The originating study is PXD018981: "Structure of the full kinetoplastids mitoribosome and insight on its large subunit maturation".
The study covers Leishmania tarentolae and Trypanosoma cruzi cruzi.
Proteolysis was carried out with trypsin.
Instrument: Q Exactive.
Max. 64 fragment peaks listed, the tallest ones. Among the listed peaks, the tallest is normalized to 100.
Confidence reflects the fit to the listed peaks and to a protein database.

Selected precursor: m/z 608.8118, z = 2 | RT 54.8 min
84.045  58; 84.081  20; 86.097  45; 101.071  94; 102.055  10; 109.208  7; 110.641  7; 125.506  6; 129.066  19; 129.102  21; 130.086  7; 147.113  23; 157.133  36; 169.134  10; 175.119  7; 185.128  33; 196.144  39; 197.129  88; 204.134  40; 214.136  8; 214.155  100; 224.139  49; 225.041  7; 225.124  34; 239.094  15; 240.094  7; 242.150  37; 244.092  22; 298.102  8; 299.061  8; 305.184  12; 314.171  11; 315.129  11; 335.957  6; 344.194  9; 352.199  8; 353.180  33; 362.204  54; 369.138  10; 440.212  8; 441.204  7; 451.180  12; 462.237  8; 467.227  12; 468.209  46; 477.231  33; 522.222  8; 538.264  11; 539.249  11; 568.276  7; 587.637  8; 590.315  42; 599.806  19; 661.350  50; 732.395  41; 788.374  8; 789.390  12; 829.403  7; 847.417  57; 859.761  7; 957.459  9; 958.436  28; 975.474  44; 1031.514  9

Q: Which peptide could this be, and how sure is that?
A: {"QLQDAALDGTGK": 0.99}

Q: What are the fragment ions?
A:
- y1 +K, 147.113
- y2 +G, 204.134
- y3 +T, 305.184
- y4 +G, 362.204
- y5 +D, 477.231
- y6 +L, 590.315
- y7 +A, 661.350
- y8 +A, 732.395
- y9 +D, 847.417
- y10 +Q, 975.474
- b2 +QL, 242.150
- y1-H2O, 129.102
- y1-NH3, 130.086
- y4-H2O, 344.194
- y9-H2O, 829.403
- y10-H2O, 957.459
- b2-H2O, 224.139
- b2-NH3, 225.124
- b3-H2O, 352.199
- b3-NH3, 353.180
- b4-H2O, 467.227
- b4-NH3, 468.209
- b5-H2O, 538.264
- b5-NH3, 539.249
- a1, 101.071
- a2, 214.155
- precursor-H2O++, 599.806
- int(AL-CO), 157.133
- int(AL), 185.128
- int(QD), 244.092
- int(QDA), 315.129
- imm. Q-NH3, 84.045
- imm. K-NH3, 84.081
- imm. L/I, 86.097

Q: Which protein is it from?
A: Uncharacterized protein (LtaPh_1500700, A0A640KBX9, Leishmania tarentolae), residues 280 to 291.

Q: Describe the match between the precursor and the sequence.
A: Using the theoretical m/z of 608.8120, one obtains an error of -0.4 ppm.

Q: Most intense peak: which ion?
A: Peak m/z 214.155 -> a2: the first 2 residues (QL), charge 1+, minus CO.